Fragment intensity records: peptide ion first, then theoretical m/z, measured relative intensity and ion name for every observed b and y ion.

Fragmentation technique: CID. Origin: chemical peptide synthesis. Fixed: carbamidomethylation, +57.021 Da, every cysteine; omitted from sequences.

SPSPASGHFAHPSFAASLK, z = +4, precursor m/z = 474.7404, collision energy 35
147.113 <1> <y1>
174.118 <1> <y3++>
185.092 <17> <b2>
245.155 <1> <y5++>
260.197 <1> <y2>
272.124 <3> <b3>
318.689 <1> <y6++>
343.522 <3> <y10+++>
347.229 <2> <y3>
359.502 <2> <b11+++>
361.167 <3> <b8++>
362.205 <1> <y7++>
369.177 <1> <b4>
391.853 <1> <b12+++>
410.732 <55> <y8++>
418.266 <2> <y4>
420.863 <6> <b13+++>
434.701 <1> <b9++>
438.231 <8> <y12+++>
440.214 <2> <b5>
457.239 <24> <y13+++>
470.220 <1> <b10++>
479.261 <1> <y9++>
486.249 <2> <y14+++>
489.303 <2> <y5>
493.565 <1> <b15+++>
509.928 <7> <y15+++>
514.780 <2> <y10++>
517.244 <1> <b16+++>
527.246 <1> <b6>
538.749 <18> <b11++>
542.279 <51> <y16+++>
546.255 <1> <b17+++>
571.290 <100> <y17+++>
584.267 <1> <b7>
587.275 <1> <b12++>
588.314 <7> <y11++>
603.641 <12> <y18+++>
630.791 <1> <b13++>
636.372 <5> <y6>
656.844 <2> <y12++>
721.326 <1> <b8>
723.404 <1> <y7>
728.870 <11> <y14++>
775.363 <1> <b16++>
812.915 <1> <y16++>
818.879 <1> <b17++>
820.456 <3> <y8>
856.431 <1> <y17++>
868.395 <1> <b9>
875.421 <1> <b18++>
939.432 <1> <b10>
1076.491 <1> <b11>

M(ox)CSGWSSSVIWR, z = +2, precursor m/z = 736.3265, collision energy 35
308.073 <17> <b2>
361.198 <40> <y2>
374.211 <1> <y6++>
395.105 <7> <b3>
417.727 <2> <y7++>
452.127 <10> <b4>
474.282 <51> <y3>
510.767 <4> <y8++>
539.277 <4> <y9++>
573.351 <15> <y4>
638.206 <25> <b5>
660.383 <19> <y5>
662.809 <8> <y11++>
725.238 <16> <b6>
747.415 <38> <y6>
834.447 <100> <y7>
899.302 <4> <b8>
998.371 <24> <b9>
1020.526 <17> <y8>
1077.548 <39> <y9>
1111.455 <19> <b10>
1164.580 <38> <y10>
1297.534 <14> <b11>
1324.610 <13> <y11>

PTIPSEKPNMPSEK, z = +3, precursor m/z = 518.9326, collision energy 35
147.113 <1> <y1>
182.097 <2> <y3++>
199.108 <15> <b2>
276.155 <1> <y2>
296.144 <3> <y5++>
312.192 <12> <b3>
353.165 <1> <y6++>
363.187 <1> <y3>
377.211 <1> <b7++>
401.692 <8> <y7++>
409.245 <2> <b4>
425.737 <1> <b8++>
460.240 <6> <y4>
465.739 <4> <y8++>
496.277 <1> <b5>
530.261 <2> <y9++>
548.279 <1> <b10++>
573.777 <10> <y10++>
591.281 <2> <y5>
625.319 <4> <b6>
640.321 <1> <b12++>
678.845 <100> <y12++>
705.324 <5> <y6>
729.369 <38> <y13++>
753.414 <2> <b7>
802.376 <18> <y7>
850.467 <1> <b8>
930.471 <2> <y8>
964.510 <1> <b9>
1059.514 <1> <y9>
1095.550 <1> <b10>
1146.546 <1> <y10>
1192.603 <1> <b11>
1243.599 <1> <y11>

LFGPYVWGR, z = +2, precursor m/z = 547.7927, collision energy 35
175.119 <1> <y1>
232.140 <4> <y2>
259.148 <1> <y4++>
261.160 <22> <b2>
318.181 <10> <b3>
340.679 <1> <y5++>
389.206 <6> <y6++>
415.234 <1> <b4>
417.716 <64> <y7++>
418.220 <64> <y3>
491.251 <13> <y8++>
517.288 <8> <y4>
578.297 <2> <b5>
677.366 <10> <b6>
680.352 <3> <y5>
777.404 <17> <y6>
834.426 <100> <y7>
863.445 <4> <b7>
920.466 <1> <b8>
981.494 <4> <y8>

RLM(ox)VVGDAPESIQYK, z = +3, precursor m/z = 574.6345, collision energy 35
209.118 <1> <b3++>
270.192 <1> <b2>
276.163 <1> <y4++>
308.186 <7> <b5++>
310.176 <5> <y2>
319.679 <1> <y5++>
336.697 <2> <b6++>
384.200 <1> <y6++>
394.210 <7> <b7++>
417.228 <2> <b3>
429.729 <37> <b8++>
432.727 <100> <y7++>
438.235 <6> <y3>
468.245 <9> <y8++>
478.255 <4> <b9++>
516.296 <7> <b4>
525.759 <2> <y9++>
542.776 <6> <b10++>
551.319 <5> <y4>
554.269 <6> <y10++>
586.292 <3> <b11++>
603.804 <1> <y11++>
615.365 <9> <b5>
638.351 <8> <y5>
642.834 <4> <b12++>
653.338 <1> <y12++>
672.386 <2> <b6>
706.864 <10> <b13++>
726.856 <1> <y13++>
767.393 <7> <y6>
783.398 <1> <y14++>
787.413 <13> <b7>
788.395 <12> <b14++>
858.450 <41> <b8>
864.446 <44> <y7>
935.483 <1> <y8>
1050.510 <1> <y9>
1084.546 <1> <b10>
1107.532 <2> <y10>
1171.578 <1> <b11>
1206.600 <1> <y11>

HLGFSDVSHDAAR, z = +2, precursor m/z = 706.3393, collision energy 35
246.156 <2> <y2>
251.150 <24> <b2>
308.172 <3> <b3>
317.193 <14> <y3>
329.153 <1> <b6++>
378.193 <3> <y7++>
422.203 <1> <b8++>
432.220 <7> <y4>
455.240 <8> <b4>
479.223 <1> <y9++>
542.272 <5> <b5>
548.246 <3> <b10++>
552.757 <3> <y10++>
569.279 <13> <y5>
581.268 <19> <y11++>
583.765 <3> <b11++>
619.283 <5> <b12++>
637.810 <41> <y12++>
656.311 <19> <y6>
657.299 <30> <b6>
755.379 <38> <y7>
756.367 <17> <b7>
843.400 <6> <b8>
870.406 <11> <y8>
957.438 <22> <y9>
980.458 <6> <b9>
1095.485 <20> <b10>
1104.507 <13> <y10>
1161.528 <100> <y11>
1166.522 <1> <b11>
1237.560 <5> <b12>
1274.612 <9> <y12>

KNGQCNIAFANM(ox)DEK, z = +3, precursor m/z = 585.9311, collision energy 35
196.095 <1> <y3++>
243.145 <2> <b2>
276.155 <7> <y2>
294.632 <1> <b5++>
300.167 <3> <b3>
326.634 <1> <y5++>
351.653 <5> <b6++>
362.153 <6> <y6++>
391.182 <9> <y3>
408.195 <31> <b7++>
428.225 <4> <b4>
435.687 <64> <y7++>
443.714 <35> <b8++>
471.205 <51> <y8++>
517.248 <28> <b9++>
527.747 <5> <y9++>
538.218 <14> <y4>
552.766 <37> <b10++>
584.769 <1> <y10++>
609.788 <5> <b11++>
652.261 <51> <y5>
664.784 <8> <y11++>
683.306 <14> <b12++>
702.299 <17> <b6>
723.298 <53> <y6>
728.813 <11> <y12++>
740.819 <12> <b13++>
757.324 <13> <y13++>
805.340 <29> <b14++>
815.383 <22> <b7>
870.366 <100> <y7>
886.420 <26> <b8>
941.403 <54> <y8>
1033.488 <3> <b9>
1054.487 <1> <y9>
1104.526 <2> <b10>
1168.530 <1> <y10>
1218.568 <1> <b11>

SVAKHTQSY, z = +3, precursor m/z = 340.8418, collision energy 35
182.081 <12> <y1>
187.108 <15> <b2>
258.145 <1> <b3>
262.153 <1> <b5++>
269.113 <3> <y2>
312.677 <1> <b6++>
318.143 <1> <y5++>
376.706 <3> <b7++>
382.190 <1> <y6++>
386.240 <1> <b4>
397.172 <1> <y3>
417.709 <100> <y7++>
420.222 <48> <b8++>
467.243 <5> <y8++>
498.219 <1> <y4>
523.299 <1> <b5>
624.346 <1> <b6>
635.278 <1> <y5>
752.405 <1> <b7>
763.373 <1> <y6>
834.410 <1> <y7>

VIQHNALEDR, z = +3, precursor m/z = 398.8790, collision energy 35
175.119 <2> <y1>
210.098 <1> <y3++>
213.160 <15> <b2>
239.642 <1> <b4++>
266.640 <2> <y4++>
290.146 <5> <y2>
296.664 <1> <b5++>
302.158 <1> <y5++>
332.182 <8> <b6++>
341.218 <1> <b3>
359.180 <1> <y6++>
388.724 <8> <b7++>
419.188 <27> <y3>
427.709 <5> <y7++>
453.246 <2> <b8++>
478.277 <1> <b4>
491.739 <100> <y8++>
510.759 <1> <b9++>
532.273 <10> <y4>
548.281 <16> <y9++>
592.320 <1> <b5>
603.310 <1> <y5>
663.357 <7> <b6>
717.353 <2> <y6>
776.441 <1> <b7>
854.411 <1> <y7>
982.470 <1> <y8>